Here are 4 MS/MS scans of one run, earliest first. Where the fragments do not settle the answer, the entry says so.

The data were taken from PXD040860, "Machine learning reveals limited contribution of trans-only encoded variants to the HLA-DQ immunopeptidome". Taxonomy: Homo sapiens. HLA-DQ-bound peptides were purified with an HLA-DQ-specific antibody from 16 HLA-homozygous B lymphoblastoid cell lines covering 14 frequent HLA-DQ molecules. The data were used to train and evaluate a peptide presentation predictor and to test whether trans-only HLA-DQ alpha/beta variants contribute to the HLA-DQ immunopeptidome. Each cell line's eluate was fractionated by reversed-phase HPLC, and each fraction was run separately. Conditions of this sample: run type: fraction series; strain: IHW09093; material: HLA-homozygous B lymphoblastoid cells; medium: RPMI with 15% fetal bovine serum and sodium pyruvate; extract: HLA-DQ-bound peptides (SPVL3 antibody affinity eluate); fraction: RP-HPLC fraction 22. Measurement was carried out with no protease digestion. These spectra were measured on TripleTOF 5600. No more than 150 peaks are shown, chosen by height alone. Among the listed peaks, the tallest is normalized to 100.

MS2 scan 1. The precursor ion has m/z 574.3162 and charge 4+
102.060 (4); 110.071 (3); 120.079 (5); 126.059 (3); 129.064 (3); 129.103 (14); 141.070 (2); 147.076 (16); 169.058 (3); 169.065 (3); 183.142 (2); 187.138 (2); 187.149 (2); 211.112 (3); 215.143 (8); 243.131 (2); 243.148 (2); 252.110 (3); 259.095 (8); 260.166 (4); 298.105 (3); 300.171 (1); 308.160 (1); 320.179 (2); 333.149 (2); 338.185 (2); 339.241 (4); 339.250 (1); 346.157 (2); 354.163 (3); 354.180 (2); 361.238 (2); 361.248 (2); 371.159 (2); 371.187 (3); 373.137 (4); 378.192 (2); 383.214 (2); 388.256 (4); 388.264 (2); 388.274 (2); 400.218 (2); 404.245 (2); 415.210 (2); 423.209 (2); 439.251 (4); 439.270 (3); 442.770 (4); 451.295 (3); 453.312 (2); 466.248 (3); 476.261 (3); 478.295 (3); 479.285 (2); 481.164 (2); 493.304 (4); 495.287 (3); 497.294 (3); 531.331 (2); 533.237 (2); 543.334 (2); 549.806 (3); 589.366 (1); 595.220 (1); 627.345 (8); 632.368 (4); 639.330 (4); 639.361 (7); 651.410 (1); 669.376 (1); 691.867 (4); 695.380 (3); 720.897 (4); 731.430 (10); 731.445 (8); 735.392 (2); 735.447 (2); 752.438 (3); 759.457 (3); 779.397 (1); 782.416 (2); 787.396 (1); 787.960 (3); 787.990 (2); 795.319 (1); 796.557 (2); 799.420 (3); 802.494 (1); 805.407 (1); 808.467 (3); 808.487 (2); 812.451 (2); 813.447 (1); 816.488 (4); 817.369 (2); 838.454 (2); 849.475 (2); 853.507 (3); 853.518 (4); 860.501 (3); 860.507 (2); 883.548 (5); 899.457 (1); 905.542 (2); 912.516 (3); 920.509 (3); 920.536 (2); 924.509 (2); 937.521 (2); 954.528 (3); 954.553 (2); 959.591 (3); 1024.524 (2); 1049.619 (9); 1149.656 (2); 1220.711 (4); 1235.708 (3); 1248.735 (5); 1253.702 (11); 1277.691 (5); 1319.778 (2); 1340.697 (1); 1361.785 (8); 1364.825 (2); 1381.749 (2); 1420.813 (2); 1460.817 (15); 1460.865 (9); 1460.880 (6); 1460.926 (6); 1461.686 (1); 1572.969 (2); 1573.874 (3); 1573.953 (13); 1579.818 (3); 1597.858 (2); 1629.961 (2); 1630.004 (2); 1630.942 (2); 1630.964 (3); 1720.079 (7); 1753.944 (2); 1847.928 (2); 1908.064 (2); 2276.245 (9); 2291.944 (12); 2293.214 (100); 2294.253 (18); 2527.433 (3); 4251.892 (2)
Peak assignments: 147.076 y1 +Q, 260.166 y2 +L, 388.256 y3 +K, 639.361 y5 +NH, 320.179 y5^2, 752.438 y6 +L, 853.507 y7 +T, 954.528 y8 +T, 1253.702 y11 +GEI, 627.345 y11^2, 691.867 y12^2 +E, 1753.944 y15 +EEL, 799.420 b7, 400.218 b7^2, 912.516 b8 +L, 549.806 b10^2 +EG, 1340.697 b12 +EI, 129.064 y1-18, 243.131 y2-17, 735.392 y6-17, 937.521 y8-17, 1049.619 y9-18, 1235.708 y11-18, 169.058 b2-17, 782.416 b7-17, 1024.524 b9-17, 2294.253 precursor, 110.071 imm. H
Putative IDs:
1) GQKKVEELEGEITTLNHKLQ: very strong
Molecular formula: C99H168N28O34
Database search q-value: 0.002
Protein: Bone marrow stromal antigen 2 (BST2, Q10589)

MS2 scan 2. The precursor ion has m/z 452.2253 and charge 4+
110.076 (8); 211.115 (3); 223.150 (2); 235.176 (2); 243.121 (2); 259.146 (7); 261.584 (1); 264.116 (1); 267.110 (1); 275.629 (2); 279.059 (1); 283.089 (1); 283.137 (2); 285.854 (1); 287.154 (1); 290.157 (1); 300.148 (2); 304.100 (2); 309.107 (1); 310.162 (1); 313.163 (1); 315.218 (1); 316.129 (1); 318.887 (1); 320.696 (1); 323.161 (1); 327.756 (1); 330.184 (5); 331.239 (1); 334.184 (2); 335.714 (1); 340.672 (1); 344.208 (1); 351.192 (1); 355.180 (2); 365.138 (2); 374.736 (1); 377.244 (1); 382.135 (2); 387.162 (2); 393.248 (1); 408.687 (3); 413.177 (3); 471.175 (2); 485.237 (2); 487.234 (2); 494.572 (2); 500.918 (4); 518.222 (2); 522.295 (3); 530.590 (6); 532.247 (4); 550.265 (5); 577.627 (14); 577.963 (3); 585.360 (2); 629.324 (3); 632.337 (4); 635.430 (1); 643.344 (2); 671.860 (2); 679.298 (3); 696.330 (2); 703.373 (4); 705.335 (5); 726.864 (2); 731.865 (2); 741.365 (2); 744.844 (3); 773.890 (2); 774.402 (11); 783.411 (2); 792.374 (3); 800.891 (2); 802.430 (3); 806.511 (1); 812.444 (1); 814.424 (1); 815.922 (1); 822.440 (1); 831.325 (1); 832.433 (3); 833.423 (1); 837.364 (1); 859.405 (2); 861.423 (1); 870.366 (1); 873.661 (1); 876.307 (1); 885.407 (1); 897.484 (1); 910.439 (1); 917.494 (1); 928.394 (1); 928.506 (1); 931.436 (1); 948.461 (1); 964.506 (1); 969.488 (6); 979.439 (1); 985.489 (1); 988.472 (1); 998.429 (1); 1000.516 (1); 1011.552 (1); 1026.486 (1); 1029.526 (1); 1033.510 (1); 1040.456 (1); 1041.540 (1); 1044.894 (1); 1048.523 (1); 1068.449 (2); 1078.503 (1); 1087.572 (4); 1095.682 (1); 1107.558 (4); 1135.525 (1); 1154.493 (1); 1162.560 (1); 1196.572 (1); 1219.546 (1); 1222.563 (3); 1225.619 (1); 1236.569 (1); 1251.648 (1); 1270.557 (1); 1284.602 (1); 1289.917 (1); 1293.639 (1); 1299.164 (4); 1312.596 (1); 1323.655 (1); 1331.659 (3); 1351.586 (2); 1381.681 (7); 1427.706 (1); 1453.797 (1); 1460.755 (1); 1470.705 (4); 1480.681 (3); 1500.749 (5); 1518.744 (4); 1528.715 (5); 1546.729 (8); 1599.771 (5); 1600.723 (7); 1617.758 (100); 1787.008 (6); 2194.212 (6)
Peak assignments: 705.335 y6, 550.265 b5, 275.629 b5^2, 408.687 b7^2 +HE, 988.472 b9 +AT, 629.324 b11^2 +LR, 1546.729 b13 +CW, 773.890 b13^2, 1617.758 b14 +A, 577.627 b15^3 +L, 330.184 b3-18, 532.247 b5-18, 1528.715 b13-18, 1599.771 b14-18, 1600.723 b14-17, 800.891 b14-17^2, 110.076 a1, 1518.744 a13, 267.110 int HE, 382.135 int DHE, 679.298 int PISDHE, 577.963 b15^3+i
Putative IDs:
1) HPISDHEATLRCWALG: weak
2) HPLSDHEATLRCWALG: weak
The sequence fits with Ile and with Leu.

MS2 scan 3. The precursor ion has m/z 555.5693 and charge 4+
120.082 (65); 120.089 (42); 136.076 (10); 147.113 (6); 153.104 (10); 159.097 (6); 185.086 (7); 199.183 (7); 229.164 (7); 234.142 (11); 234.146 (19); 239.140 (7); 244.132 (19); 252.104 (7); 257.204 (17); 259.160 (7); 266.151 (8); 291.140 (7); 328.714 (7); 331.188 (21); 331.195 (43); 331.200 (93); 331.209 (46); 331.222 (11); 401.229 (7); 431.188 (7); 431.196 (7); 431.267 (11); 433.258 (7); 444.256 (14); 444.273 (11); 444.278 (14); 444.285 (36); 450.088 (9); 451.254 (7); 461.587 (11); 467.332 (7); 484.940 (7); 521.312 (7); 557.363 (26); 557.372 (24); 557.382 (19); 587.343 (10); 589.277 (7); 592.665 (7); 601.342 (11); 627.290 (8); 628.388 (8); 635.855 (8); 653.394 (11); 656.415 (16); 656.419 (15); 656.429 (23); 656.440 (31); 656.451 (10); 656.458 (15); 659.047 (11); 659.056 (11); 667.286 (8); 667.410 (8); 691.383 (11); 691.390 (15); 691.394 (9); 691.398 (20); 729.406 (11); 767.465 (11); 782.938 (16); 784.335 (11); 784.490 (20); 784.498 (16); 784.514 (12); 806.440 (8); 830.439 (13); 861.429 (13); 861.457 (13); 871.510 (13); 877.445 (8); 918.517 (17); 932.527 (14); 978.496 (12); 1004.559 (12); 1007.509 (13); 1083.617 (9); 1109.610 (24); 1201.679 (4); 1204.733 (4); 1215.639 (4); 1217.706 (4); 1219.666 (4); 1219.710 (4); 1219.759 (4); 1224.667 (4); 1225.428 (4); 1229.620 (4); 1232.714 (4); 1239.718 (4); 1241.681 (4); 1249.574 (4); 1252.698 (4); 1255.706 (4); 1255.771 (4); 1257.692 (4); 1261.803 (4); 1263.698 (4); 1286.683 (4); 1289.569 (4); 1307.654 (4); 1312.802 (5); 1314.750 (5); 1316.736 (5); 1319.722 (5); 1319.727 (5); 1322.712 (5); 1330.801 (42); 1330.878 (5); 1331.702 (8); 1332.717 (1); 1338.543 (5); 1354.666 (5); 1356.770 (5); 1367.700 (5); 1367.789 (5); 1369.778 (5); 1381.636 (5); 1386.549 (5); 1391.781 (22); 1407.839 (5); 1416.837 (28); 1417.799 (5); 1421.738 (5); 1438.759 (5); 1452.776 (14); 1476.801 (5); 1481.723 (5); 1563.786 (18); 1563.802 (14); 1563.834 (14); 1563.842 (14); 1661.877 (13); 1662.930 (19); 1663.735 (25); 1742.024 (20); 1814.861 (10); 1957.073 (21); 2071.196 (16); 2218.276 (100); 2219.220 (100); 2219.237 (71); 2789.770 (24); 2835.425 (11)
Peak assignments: 147.113 y1 +K, 234.146 y2 +S, 331.200 y3 +P, 444.285 y4 +L, 557.363 y5 +L, 656.429 y6 +V, 328.714 y6^2, 784.490 y7 +Q, 871.510 y8 +S, 659.047 y19^3, 691.398 y20^3 +P, 1563.834 b15, 1662.930 b16 +V, 592.665 b17^3 +L, 767.465 y7-17, 1957.073 y19-18, 1331.702 b13-17, 1417.799 b14-18, 2219.237 precursor, 244.132 int AAT, 120.082 imm. F, 136.076 imm. Y, 1332.717 b13-17+i
Putative IDs:
1) FPSVLRGGKYAATSQVLLPSK: strong
Molecular formula: C102H167N27O28
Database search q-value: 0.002

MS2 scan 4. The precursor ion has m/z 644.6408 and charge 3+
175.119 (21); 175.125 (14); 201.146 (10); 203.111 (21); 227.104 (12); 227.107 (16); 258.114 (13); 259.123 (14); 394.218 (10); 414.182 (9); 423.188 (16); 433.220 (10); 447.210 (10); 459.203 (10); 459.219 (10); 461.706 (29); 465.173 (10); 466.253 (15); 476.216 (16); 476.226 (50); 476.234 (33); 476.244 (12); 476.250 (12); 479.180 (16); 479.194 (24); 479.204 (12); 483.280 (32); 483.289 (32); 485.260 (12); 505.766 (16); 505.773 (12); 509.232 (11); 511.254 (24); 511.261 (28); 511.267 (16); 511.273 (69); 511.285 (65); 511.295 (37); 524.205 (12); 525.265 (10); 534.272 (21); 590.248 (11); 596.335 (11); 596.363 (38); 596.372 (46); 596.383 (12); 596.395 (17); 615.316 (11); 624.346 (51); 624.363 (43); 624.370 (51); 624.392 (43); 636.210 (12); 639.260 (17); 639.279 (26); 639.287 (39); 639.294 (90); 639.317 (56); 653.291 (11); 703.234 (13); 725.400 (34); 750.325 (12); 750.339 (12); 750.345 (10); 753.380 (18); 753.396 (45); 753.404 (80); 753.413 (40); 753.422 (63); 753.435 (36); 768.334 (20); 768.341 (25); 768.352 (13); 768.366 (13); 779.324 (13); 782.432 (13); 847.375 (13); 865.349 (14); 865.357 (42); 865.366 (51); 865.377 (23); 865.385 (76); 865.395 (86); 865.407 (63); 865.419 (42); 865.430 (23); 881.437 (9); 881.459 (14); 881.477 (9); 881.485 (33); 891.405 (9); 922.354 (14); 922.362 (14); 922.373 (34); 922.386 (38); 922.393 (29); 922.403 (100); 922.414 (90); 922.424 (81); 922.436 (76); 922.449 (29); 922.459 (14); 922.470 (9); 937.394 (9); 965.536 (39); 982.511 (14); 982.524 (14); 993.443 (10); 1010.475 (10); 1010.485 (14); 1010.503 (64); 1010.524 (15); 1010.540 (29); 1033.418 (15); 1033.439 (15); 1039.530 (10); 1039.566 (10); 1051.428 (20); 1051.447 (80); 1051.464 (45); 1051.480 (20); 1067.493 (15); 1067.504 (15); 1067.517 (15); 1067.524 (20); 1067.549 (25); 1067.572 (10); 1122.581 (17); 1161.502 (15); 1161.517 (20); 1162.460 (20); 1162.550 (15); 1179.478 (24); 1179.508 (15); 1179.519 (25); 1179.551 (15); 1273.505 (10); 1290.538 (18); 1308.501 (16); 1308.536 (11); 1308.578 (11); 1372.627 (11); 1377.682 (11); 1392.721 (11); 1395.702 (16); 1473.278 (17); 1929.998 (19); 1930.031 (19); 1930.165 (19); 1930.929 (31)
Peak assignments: 175.119 y1 +R, 476.226 y3 +WD, 639.287 y4 +Y, 768.334 y5 +E, 865.385 y6 +P, 922.403 y7 +G, 461.706 y7^2, 1051.447 y8 +E, 1179.508 y9 +Q, 590.248 y9^2, 1308.536 y10 +E, 511.273 b4, 624.363 b5 +I, 753.404 b6 +E, 881.459 b7 +Q, 1010.503 b8 +E, 1067.524 b9 +G, 534.272 b9^2, 459.203 y3-17, 750.325 y5-18, 847.375 y6-18, 1033.439 y8-18, 1161.502 y9-18, 1290.538 y10-18, 525.265 b9-18^2, 483.280 a4, 596.363 a5, 725.400 a6, 982.511 a8, 1039.530 a9, 465.173 int YWD, 479.194 int EYW
Putative IDs:
1) RAPWIEQEGPEYWDR: very strong
Molecular formula: C88H122N24O26
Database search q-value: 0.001
Protein: HLA class I histocompatibility antigen, B alpha chain (HLA-B, P01889)